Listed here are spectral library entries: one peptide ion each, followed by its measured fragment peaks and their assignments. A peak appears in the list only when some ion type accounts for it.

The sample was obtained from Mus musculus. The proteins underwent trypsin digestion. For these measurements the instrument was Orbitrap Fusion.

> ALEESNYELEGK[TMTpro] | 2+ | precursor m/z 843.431
(136.076,0.238)[imm. Y] (157.134,0.618)[a(2)] (185.129,0.507)[b(2)] (202.083,0.159)[int SN] (215.140,0.092)[int LE-CO] (231.098,0.091)[int EE-CO]
(241.083,0.233)[int EE-H2O] (243.135,0.186)[int LE] (250.120,0.068)[int NY-CO] (259.093,0.260)[int EE] (278.115,0.119)[int NY] (293.115,0.128)[int YE]
(305.216,0.136)[cleaved tag] (314.172,0.153)[b(3)] (328.115,0.141)[int EES-H2O] (346.126,0.099)[int EES] (365.147,0.130)[int SNY] (372.179,0.073)[int LEE]
(443.215,0.119)[b(4)] (451.321,0.203)[y(1)] (508.344,1.000)[y(2)] (619.376,0.118)[y(3)-H2O] (637.386,0.753)[y(3)] (750.471,0.558)[y(4)]
(807.351,0.060)[b(7)] (861.505,0.109)[y(5)-H2O] (879.514,0.350)[y(5)] (1042.575,0.114)[y(6)] (1243.656,0.059)[y(8)]
Conf.: near certain, 99%